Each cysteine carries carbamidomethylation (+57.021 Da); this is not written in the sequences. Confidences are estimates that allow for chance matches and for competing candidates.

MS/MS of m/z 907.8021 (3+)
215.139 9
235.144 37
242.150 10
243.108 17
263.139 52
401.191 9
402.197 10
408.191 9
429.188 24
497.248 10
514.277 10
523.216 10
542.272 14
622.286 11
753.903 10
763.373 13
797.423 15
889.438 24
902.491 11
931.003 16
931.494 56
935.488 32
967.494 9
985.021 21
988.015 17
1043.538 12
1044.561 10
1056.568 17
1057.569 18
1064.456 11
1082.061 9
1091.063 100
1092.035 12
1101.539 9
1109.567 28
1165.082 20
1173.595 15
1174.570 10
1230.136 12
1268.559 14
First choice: VYIQDQNGPISPLHDIPLVVDCTK
Assignment confidence: near certain
Calculated monoisotopic mass: 2720.3844 Da
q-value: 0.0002
Protein match: Inorganic pyrophosphatase (PSYICH_LOCUS2874, A0A9P0CF18)
Location: 70-93
Species: Psylliodes chrysocephalus
Neutral mass: 2720.384 Da
Marked peaks:
| m/z | ion |
|---|---|
| 235.144 | a2 |
| 242.150 | internal-IQ |
| 243.108 | internal-QN |
| 263.139 | b2 |
| 408.191 | y3 |
| 514.277 | y9-NH3++ |
| 523.216 | y4 |
| 622.286 | y5 |
| 753.903 | y13++ |
| 797.423 | y14++ |
| 902.491 | y16++ |
| 931.003 | y17++ |
| 931.494 | y8 |
| 935.488 | b17-H2O++ |
| 988.015 | y18++ |
| 1043.538 | y19-NH3++ |
| 1044.561 | y9 |
| 1109.567 | y20++ |
| 1165.082 | y21-NH3++ |
| 1173.595 | y21++ |
| 1230.136 | y22++ |

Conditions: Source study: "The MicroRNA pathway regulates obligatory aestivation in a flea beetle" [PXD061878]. Origin (species): Psylliodes chrysocephalus. Experimental condition: material: whole body, adult females (pool of 4). Digestion: trypsin. MS2 spectra: HCD, acquired on Q Exactive.